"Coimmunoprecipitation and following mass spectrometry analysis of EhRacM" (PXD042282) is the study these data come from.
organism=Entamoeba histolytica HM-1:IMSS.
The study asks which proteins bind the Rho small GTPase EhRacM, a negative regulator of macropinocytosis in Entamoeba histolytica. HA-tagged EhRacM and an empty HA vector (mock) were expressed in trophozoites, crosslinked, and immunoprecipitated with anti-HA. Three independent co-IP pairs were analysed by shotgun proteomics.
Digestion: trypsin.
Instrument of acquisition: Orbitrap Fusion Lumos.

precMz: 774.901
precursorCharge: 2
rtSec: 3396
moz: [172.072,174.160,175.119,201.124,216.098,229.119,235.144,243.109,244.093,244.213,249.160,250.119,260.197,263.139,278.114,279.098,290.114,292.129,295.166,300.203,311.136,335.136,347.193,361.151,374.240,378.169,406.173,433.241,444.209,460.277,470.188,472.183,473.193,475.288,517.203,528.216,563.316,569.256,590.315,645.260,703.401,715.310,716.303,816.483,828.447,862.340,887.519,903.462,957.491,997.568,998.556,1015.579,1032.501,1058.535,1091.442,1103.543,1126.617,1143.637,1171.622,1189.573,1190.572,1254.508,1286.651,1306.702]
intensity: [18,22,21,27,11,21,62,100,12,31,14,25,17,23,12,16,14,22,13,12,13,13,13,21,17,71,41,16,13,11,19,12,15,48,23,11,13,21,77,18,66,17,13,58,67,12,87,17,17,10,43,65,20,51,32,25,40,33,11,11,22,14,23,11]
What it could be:
1) AGNYQQALIDTNIK | 0.99
Calculated monoisotopic mass: 1547.7944 Da
Species: Entamoeba histolytica
Residues the ladder does not order: A1-N3, I13-K14
Matched peaks:
260.197,y2
374.240,y3
475.288,y4
590.315,y5
703.401,y6
816.483,y7
887.519,y8
1015.579,y9
1143.637,y10
1306.702,y11
243.109,b3
406.173,b4
997.568,y9-H2O
998.556,y9-NH3
1126.617,y10-NH3
563.316,y10-H2O²⁺
517.203,b5-NH3
645.260,b6-NH3
715.310,b7-H2O
716.303,b7-NH3
172.072,internal-GN
201.124,internal-ID-CO
216.098,internal-TN
229.119,internal-ID
250.119,internal-NY-CO
278.114,internal-NY
292.129,internal-YQ
335.136,internal-GNY
444.209,internal-IDTN
Likely co-fragmented peptide: VYDITEPNEEVIK (2+), giving b2 263.139, b3 378.169, y7 828.447, y8 957.491, y9 1058.535, y10 1171.622, y11 1286.651